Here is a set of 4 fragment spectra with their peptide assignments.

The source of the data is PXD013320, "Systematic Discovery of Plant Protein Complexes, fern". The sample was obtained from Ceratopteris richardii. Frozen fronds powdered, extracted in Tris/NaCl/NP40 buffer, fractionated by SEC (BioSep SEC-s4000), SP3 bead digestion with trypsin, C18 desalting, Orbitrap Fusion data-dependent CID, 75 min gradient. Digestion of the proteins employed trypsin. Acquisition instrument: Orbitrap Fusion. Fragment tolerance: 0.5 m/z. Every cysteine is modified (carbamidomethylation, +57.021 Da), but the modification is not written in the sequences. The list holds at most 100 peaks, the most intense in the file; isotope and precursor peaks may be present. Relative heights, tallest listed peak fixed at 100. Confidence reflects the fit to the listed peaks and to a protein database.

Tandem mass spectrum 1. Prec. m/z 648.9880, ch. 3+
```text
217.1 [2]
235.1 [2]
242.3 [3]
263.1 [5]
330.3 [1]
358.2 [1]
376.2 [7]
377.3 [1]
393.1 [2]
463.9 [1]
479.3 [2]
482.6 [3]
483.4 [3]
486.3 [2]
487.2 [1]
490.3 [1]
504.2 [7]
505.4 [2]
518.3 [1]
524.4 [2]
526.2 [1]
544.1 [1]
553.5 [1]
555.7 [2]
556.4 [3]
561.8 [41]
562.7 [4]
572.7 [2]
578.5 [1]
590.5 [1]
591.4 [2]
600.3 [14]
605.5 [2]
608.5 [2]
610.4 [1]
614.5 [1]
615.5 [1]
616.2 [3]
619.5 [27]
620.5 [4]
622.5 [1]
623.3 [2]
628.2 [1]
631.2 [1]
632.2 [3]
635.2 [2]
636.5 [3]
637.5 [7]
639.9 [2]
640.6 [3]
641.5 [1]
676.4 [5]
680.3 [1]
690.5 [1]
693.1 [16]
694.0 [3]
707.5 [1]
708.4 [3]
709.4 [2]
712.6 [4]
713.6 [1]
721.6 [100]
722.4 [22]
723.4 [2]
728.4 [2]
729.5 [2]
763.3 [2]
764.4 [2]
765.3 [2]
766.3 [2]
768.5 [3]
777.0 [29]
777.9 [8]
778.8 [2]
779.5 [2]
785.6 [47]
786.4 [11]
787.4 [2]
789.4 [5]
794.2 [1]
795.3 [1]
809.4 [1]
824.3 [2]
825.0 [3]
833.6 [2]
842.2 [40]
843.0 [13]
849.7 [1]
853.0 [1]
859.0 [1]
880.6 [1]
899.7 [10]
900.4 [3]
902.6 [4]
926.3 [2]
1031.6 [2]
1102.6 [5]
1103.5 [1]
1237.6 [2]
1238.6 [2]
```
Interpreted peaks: 616.2 (y6), 763.3 (y7), 619.5 (y11++), 693.1 (y12++), 721.6 (y13++), 785.6 (y14++), 842.2 (y15++), 561.8 (y15+++), 899.7 (y16++), 600.3 (y16+++), 263.1 (b2), 376.2 (b3), 504.2 (b4), 708.4 (b6), 486.3 (b4-H2O), 377.3 (b3 M+1), 505.4 (b4 M+1), 709.4 (b6 M+1)
Candidate: FDIQGFPTLYFHTSSGK
Certainty: confident
PTMs: none | Mass error: +0.2 ppm

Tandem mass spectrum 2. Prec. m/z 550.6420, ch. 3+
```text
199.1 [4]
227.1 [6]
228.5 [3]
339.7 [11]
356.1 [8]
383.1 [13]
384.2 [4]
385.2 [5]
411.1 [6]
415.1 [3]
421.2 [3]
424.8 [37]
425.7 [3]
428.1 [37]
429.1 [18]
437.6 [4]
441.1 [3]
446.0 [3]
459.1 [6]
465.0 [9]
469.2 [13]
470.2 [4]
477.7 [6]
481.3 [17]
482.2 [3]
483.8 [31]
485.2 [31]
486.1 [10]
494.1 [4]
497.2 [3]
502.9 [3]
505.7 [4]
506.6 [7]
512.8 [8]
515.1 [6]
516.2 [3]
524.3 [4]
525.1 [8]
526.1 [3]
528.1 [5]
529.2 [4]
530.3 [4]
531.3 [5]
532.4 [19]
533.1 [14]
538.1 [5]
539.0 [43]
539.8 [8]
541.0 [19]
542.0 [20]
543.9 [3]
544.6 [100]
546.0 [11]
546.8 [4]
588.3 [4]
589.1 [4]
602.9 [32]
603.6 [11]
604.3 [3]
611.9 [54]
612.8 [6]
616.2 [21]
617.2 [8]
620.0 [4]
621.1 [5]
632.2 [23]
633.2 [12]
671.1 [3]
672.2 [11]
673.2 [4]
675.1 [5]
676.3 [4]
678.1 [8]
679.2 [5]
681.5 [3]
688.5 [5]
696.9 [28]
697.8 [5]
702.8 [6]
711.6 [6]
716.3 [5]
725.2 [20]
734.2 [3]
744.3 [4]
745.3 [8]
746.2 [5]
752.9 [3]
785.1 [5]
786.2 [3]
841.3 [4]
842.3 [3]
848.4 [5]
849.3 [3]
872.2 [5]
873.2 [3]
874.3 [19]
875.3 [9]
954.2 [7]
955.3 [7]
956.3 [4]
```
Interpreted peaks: 428.1 (y4), 541.0 (y5), 339.7 (y6++), 848.4 (y8), 424.8 (y8++), 481.3 (y9++), 696.9 (y13++), 465.0 (y13+++), 542.0 (b5), 525.1 (b5-NH3), 672.2 (b6-NH3), 611.9 (y11++ or b11++), 544.6 (precursor-H2O+++), 526.1 (b5-NH3 M+1), 673.2 (b6-NH3 M+1), 849.3 (y8 M+1)
Candidate: QEGLNFIGLHIPVGR
Certainty: confident
PTMs: none | Mass error: -0.5 ppm

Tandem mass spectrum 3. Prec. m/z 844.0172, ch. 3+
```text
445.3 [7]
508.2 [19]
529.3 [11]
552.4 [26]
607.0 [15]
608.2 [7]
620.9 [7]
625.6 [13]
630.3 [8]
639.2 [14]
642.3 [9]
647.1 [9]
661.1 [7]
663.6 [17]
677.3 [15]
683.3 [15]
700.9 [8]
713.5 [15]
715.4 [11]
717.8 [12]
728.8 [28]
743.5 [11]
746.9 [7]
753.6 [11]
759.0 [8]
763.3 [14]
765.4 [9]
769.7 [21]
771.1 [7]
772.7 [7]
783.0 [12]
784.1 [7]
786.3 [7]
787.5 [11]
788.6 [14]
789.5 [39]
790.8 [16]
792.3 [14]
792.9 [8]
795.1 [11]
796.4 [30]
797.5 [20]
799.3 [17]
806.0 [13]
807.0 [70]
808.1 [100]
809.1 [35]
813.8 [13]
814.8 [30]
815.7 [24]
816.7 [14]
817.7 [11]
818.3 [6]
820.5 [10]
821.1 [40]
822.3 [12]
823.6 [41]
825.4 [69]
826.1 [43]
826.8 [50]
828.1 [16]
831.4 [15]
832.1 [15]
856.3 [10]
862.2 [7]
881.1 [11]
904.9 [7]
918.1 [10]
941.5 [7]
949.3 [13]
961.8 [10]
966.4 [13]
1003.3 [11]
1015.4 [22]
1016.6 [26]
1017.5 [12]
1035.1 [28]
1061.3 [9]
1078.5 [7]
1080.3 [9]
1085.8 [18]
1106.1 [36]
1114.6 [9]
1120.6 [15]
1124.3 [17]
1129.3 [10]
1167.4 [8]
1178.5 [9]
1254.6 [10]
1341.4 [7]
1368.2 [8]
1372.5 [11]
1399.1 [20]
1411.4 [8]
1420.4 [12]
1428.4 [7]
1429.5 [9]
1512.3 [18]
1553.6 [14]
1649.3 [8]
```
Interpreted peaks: 661.1 (y6), 1015.4 (y9), 1035.1 (y21++), 1085.8 (y22++), 1129.3 (y23++), 1080.3 (b12), 1167.4 (b13), 1254.6 (b14), 1341.4 (b15), 1428.4 (b16), 807.0 (b18++), 1114.6 (b24++), 1178.5 (b25++)
Candidate: GSESTSSSQGGDSSSSSPQESAEAQR
Certainty: probable
PTMs: none | Mass error: -1.5 ppm

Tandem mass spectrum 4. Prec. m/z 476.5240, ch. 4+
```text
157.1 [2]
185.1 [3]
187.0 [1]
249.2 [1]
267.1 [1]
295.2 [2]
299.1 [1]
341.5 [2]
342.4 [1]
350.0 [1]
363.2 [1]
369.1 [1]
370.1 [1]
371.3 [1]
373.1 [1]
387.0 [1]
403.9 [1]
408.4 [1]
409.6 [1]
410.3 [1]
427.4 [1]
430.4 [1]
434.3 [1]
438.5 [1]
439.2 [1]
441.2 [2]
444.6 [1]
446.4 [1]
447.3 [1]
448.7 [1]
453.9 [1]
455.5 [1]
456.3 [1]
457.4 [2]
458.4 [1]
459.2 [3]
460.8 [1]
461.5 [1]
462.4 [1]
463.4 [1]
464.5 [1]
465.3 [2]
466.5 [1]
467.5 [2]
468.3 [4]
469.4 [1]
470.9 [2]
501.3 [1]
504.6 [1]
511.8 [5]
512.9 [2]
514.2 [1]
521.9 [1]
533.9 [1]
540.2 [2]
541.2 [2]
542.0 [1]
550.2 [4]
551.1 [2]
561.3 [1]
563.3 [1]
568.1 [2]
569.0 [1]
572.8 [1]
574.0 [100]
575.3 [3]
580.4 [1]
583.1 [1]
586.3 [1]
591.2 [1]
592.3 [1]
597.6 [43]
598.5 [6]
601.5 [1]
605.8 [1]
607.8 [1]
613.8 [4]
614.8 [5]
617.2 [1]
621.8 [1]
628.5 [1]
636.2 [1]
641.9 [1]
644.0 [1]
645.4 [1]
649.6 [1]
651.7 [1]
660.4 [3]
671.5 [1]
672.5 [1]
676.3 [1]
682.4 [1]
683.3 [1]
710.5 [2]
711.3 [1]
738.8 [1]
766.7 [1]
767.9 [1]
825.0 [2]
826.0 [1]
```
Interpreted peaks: 550.2 (y14+++), 574.0 (y15+++), 597.6 (y16+++), 185.1 (b2), 660.4 (b12++)
Candidate: IAADLMEHVIKPVIPEK
Certainty: confident
PTMs: none | Mass error: +1.1 ppm